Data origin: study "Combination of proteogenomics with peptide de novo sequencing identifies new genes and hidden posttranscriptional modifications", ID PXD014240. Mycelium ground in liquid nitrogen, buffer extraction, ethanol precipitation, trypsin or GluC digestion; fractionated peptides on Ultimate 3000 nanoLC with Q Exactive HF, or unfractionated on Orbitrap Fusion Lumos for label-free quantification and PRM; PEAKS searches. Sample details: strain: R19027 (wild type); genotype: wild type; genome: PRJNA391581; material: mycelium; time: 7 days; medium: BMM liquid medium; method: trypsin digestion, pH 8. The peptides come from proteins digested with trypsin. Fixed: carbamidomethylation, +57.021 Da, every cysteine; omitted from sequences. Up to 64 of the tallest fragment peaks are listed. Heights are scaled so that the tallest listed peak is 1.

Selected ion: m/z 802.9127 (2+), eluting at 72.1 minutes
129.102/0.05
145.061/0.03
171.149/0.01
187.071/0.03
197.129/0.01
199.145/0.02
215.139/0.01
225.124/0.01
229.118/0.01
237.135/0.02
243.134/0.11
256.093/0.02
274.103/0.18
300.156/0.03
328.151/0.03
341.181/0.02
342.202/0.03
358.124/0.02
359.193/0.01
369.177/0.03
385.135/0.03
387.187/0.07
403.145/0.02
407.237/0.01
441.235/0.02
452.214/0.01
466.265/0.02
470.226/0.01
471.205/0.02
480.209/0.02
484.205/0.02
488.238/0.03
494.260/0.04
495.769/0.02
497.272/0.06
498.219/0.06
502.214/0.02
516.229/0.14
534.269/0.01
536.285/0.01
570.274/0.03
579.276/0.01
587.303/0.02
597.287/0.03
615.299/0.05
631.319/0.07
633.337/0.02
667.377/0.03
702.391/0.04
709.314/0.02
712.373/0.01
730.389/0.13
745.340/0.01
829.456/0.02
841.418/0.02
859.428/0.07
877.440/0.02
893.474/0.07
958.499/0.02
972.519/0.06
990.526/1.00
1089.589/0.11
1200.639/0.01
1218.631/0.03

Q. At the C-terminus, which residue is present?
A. The residue is leucine or isoleucine (L/I).

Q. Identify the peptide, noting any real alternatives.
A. SGELEVPPEGIHVEL, 0.99

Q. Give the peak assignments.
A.
* 145.061 = b2
* 187.071 = internal GE
* 197.129 = internal VP
* 229.118 = internal EV
* 237.135 = internal HV
* 243.134 = y2-H2O
* 256.093 = b3-H2O
* 274.103 = b3
* 300.156 = internal GEL
* 342.202 = y3-H2O
* 359.193 = a4
* 369.177 = b4-H2O
* 387.187 = b4
* 407.237 = internal GIHV
* 488.238 = a5
* 494.260 = internal PPEGI
* 495.769 = y9²⁺
* 497.272 = y4
* 498.219 = b5-H2O
* 516.229 = b5
* 534.269 = internal PEGIH
* 587.303 = a6
* 597.287 = b6-H2O
* 615.299 = b6
* 631.319 = internal PPEGIH
* 633.337 = internal PEGIHV
* 667.377 = y6
* 893.474 = y8
* 972.519 = y9-H2O
* 990.526 = y9
* 1089.589 = y10
* 1218.631 = y11